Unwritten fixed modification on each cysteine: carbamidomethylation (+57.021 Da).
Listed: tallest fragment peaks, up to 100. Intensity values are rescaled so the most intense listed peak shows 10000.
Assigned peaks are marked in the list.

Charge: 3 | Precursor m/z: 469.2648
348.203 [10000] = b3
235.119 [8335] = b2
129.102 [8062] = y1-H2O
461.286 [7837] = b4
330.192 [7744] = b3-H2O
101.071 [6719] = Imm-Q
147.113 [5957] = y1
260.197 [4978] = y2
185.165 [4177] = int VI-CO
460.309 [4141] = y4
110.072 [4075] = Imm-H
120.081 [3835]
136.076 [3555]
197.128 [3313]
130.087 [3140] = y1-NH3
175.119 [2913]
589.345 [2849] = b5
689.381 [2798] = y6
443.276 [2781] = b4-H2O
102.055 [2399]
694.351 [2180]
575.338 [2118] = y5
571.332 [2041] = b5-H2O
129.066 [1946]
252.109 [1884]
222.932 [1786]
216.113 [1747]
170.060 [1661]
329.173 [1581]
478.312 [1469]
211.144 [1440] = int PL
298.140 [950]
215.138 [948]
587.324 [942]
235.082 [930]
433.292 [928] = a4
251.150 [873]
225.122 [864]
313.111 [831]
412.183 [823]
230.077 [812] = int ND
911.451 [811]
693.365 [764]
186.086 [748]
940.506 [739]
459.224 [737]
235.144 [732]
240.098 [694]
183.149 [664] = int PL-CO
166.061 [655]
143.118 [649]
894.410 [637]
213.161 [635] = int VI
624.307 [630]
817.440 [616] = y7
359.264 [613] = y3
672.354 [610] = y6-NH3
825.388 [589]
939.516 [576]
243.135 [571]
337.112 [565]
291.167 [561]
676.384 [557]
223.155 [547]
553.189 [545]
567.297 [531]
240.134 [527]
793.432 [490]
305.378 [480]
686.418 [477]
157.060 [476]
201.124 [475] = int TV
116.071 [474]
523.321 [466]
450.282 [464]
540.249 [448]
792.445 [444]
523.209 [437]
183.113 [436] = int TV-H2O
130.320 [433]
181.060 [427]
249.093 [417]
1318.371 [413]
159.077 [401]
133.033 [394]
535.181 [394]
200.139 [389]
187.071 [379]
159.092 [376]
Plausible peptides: {"HPLLQQNDTVIK": 0.99}
Modified residues: none; Formula: C62H104N18O19; Calculated monoisotopic mass: 1404.7725 Da; Precursor error: +0.0 ppm; Intensity explained: 61%; Cleavages seen: 10 of 11; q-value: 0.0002

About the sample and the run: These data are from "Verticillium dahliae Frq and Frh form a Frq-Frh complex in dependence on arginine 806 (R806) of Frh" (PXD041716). organism=Verticillium dahliae JR2. The study tests whether the clock proteins Frq and Frh of the plant pathogenic fungus Verticillium dahliae form a complex, and whether this depends on arginine 806 of Frh. GFP pull-downs from strains expressing Frh-GFP or Frh(R806H)-GFP were compared with a wild-type control carrying free GFP, in three biological replicates. Sample conditions: strain: JR2; material: mycelium; medium: simulated xylem medium; time: 2 days; extract: GFP pull-down eluate. Proteins were proteolysed with trypsin. Tandem mass spectra were obtained on Q Exactive HF. Note that fragments of known charge are reported as if singly charged.